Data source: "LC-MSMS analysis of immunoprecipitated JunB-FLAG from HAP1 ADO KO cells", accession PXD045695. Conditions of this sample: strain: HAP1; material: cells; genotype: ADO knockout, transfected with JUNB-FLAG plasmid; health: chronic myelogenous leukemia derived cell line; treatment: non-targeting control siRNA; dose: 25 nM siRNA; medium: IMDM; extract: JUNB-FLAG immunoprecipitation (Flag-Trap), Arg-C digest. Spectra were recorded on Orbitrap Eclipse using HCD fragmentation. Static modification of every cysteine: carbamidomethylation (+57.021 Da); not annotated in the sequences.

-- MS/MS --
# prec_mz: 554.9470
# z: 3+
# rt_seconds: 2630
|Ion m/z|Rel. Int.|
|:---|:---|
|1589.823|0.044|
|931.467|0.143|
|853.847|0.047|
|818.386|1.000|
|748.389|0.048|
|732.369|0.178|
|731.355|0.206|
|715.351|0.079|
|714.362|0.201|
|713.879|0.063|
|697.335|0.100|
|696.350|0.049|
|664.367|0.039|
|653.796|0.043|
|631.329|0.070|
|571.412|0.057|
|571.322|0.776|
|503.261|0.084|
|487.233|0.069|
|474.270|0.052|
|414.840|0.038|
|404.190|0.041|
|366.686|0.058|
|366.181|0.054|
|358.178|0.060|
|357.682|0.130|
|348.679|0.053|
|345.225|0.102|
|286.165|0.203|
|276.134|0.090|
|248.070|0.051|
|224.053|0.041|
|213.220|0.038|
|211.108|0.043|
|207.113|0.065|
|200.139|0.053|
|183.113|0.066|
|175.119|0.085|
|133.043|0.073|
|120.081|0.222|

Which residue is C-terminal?
R, that is, arginine.

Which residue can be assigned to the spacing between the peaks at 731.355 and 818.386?
The spacing of 87.031 matches serine (S), whose residue mass is 87.032.

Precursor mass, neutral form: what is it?
1661.819 Da, obtained as 3 × (m/z − 1.00728).

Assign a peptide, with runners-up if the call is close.
QVFQQTISCPEGLR (confidence 99%)

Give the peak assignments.
y1 = 175.12 | y3 = 345.23 | y4 = 474.27 | y5 = 571.32 | y5^2 = 286.17 | y6 = 731.36 | y6^2 = 366.18 | y7 = 818.39 | y8 = 931.47 | b4 = 503.26 | b5 = 631.33 | b6 = 732.37 | b2-17 = 211.11 | b3-17 = 358.18 | b6-18 = 714.36 | b6-17 = 715.35 | a2 = 200.14 | internal SC = 248.07 | internal FQ = 276.13 | imm. F = 120.08 | imm. C(cam) = 133.04

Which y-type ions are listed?
y1, y3, y4, y5, y6, y7 and y8.

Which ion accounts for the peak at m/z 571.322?
That peak, m/z 571.322, is y5: the last 5 residues (PEGLR), charge 1+.

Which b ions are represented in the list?
b4, b5 and b6.

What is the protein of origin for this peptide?
Interferon regulatory factor 3 (IRF3, Q14653), residues 214 to 227.